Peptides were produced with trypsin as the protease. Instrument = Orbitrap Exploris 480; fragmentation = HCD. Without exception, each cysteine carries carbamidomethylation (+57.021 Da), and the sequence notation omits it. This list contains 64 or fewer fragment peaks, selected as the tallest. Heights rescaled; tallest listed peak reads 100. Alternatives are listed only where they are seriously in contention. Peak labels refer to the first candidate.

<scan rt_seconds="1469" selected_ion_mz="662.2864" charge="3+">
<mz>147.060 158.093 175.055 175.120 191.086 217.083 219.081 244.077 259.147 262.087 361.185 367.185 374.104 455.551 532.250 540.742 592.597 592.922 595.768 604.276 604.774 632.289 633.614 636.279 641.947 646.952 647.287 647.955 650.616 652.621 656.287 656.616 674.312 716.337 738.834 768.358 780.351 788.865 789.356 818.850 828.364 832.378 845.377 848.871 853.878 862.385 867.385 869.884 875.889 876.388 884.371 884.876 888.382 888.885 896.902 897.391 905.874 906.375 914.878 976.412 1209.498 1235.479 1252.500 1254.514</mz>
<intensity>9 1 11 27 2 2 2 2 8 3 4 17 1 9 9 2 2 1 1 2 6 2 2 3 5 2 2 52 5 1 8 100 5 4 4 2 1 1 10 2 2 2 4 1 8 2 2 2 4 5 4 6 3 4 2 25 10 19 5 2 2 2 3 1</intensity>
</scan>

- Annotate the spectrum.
  147.060 -> a1 | 158.093 -> y1-NH3 | 175.055 -> b1 | 175.120 -> y1 | 191.086 -> internal-SM-CO | 217.083 -> internal-SE | 219.081 -> internal-SM | 244.077 -> b2-H2O | 259.147 -> y4^2 | 262.087 -> b2 | 361.185 -> y3 | 367.185 -> y6^2 | 532.250 -> y13^3 | 540.742 -> y9^2 | 595.768 -> y10-H2O^2 | 604.276 -> y15^3 | 604.774 -> y10^2 | 656.287 -> precursor-H2O^3 | 656.616 -> precursor-NH3^3 | 674.312 -> y11-NH3^2 | 716.337 -> y6-NH3 | 738.834 -> y12-NH3^2 | 788.865 -> y13-H2O^2 | 789.356 -> y13-NH3^2 | 845.377 -> y7-NH3 | 853.878 -> y14-NH3^2 | 862.385 -> y14^2 | 896.902 -> y15-H2O^2 | 897.391 -> y15-NH3^2 | 905.874 -> b15^2 | 906.375 -> b15^2 13C | 976.412 -> y8-NH3 | 1235.479 -> b10-NH3 | 1252.500 -> b10

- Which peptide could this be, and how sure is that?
  (+43.01)-MSETERQSMESERADR - 90%